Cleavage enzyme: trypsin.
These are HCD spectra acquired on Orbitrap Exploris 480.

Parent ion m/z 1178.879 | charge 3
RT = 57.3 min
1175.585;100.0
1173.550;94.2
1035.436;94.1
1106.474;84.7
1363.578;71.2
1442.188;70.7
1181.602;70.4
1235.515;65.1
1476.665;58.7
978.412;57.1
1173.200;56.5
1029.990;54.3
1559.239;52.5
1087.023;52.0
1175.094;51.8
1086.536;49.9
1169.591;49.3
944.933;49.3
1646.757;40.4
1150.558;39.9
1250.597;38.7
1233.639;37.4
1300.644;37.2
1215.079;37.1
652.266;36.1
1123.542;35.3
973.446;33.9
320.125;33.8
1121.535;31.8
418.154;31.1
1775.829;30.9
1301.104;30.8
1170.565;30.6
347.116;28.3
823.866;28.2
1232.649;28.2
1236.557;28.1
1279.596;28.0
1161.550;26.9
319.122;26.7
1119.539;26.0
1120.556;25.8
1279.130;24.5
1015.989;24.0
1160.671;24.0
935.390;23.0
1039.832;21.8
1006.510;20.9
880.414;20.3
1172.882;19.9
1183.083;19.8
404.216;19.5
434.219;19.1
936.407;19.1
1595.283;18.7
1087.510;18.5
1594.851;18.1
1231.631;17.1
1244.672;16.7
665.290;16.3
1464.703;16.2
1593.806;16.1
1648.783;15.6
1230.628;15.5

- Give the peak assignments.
  319.12 [a2] | 347.12 [b2] | 418.15 [b3] | 434.22 [y3] | 652.27 [b5] | 665.29 [y5] | 823.87 [b14^2] | 880.41 [b15^2] | 935.39 [b8] | 936.41 [b16-NH3^2] | 944.93 [b16^2] | 973.45 [b17^2] | 978.41 [y8] | 1029.99 [b18^2] | 1035.44 [y9] | 1039.83 [y28^3] | 1086.54 [b19^2] | 1106.47 [y10] | 1121.54 [y20-H2O^2] | 1150.56 [b20^2] | 1172.88 [precursor-H2O^3] | 1173.20 [precursor-NH3^3] | 1215.08 [b21^2] | 1235.52 [y11] | 1250.60 [b22^2] | 1279.13 [b23^2] | 1300.64 [y23^2] | 1363.58 [y12] | 1442.19 [y26^2] | 1476.67 [y13] | 1559.24 [y28^2] | 1646.76 [b14] | 1775.83 [y16]

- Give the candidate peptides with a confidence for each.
  1. C[Carbamidomethyl]WAPHPADRPSFSHLEGLLQEAGPSEAC[Carbamidomethyl]C[Carbamidomethyl]VR (confidence 99%)